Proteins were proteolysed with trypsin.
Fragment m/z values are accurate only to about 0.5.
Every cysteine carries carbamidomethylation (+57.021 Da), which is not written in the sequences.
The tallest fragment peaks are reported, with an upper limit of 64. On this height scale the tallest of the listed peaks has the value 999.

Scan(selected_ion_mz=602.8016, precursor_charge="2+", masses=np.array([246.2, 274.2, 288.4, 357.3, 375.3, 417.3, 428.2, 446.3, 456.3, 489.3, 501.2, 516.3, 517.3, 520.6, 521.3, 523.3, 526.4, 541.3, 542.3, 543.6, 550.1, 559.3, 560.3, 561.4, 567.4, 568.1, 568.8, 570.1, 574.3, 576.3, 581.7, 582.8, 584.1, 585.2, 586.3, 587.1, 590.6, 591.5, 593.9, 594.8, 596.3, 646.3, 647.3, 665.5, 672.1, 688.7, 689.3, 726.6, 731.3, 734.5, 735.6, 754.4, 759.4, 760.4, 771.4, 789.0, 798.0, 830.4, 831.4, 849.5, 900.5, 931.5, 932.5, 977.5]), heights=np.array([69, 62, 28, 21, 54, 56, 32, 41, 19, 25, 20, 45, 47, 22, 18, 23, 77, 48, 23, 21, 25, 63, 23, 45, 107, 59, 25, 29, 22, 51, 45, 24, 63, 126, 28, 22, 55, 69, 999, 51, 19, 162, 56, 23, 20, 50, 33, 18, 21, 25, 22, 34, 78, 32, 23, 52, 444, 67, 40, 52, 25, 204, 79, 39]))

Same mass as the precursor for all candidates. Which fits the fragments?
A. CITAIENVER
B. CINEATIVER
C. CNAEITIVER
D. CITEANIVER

Candidate A: CITAIENVER.

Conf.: very strong, 99%
Peak assignments:
y(4): 517.3
y(5): 646.3
y(6): 759.4
y(7): 830.4
y(8): 931.5
b(2): 274.2
b(3): 375.3
b(4): 446.3
b(5): 559.3
b(4)-18: 428.2
b(5)-18: 541.3
a(2): 246.2
precursor-18^2: 593.9
b(5)-18 M+1: 542.3
b(5) M+1: 560.3
y(5) M+1: 647.3
y(6) M+1: 760.4
y(7) M+1: 831.4
y(8) M+1: 932.5